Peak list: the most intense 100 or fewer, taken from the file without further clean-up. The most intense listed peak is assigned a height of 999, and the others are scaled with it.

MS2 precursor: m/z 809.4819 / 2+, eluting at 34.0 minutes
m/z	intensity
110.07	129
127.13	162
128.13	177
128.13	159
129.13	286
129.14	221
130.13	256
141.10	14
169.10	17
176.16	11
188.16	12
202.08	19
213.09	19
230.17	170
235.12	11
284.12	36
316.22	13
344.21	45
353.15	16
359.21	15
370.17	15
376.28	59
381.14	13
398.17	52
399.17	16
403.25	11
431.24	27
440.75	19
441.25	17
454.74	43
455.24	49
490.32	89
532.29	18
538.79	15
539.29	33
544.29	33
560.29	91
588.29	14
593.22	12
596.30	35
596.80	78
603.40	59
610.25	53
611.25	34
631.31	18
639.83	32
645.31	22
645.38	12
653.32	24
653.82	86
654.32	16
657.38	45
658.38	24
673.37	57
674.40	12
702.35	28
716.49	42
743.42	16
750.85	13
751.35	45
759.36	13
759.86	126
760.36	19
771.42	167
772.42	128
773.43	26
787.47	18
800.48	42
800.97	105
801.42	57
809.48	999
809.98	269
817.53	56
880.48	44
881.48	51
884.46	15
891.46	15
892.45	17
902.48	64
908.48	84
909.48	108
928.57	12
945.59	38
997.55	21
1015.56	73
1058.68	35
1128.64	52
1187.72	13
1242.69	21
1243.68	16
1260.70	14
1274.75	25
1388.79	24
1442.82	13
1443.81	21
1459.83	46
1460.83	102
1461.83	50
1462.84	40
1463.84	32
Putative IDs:
  [TMT6plex]-NSELQTIINK[TMT6plex] (prob. 50%)
  [TMT6plex]-NSELQTLINK[TMT6plex] (prob. 50%)
The I/L forms fit the peaks equally well.
Fragment ions (best match): 127.13 [tag reporter]; 128.13 [tag reporter]; 128.13 [tag reporter]; 129.13 [tag reporter]; 129.14 [tag reporter]; 130.13 [tag reporter]; 230.17 [tag ion]; 316.22 [a1]; 344.21 [b1]; 376.28 [y1]; 403.25 [a2]; 431.24 [b2]; 490.32 [y2]; 532.29 [a3]; 560.29 [b3]; 603.40 [y3]; 645.38 [a4]; 673.37 [b4]; 716.49 [y4]; 773.43 [a5]; 800.48 [precursor-H2O++]; 800.97 [precursor-NH3++]; 801.42 [b5]; 809.48 [precursor++]; 809.98 [precursor++ isotope]; 817.53 [y5]; 884.46 [b6-H2O]; 902.48 [b6]; 928.57 [y6-NH3]; 945.59 [y6]; 997.55 [b7-H2O]; 1015.56 [b7]; 1058.68 [y7]; 1128.64 [b8]; 1187.72 [y8]; 1242.69 [b9]; 1274.75 [y9]

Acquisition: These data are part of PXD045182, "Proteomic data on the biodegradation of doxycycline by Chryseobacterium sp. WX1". Sample: Chryseobacterium sp. P567. Sample details: strain: WX1; material: cells; time: 24 h; medium: doxycycline degradation medium. Digestion was done with trypsin. Peptides were fragmented with HCD and the spectra were recorded on Orbitrap Exploris 480.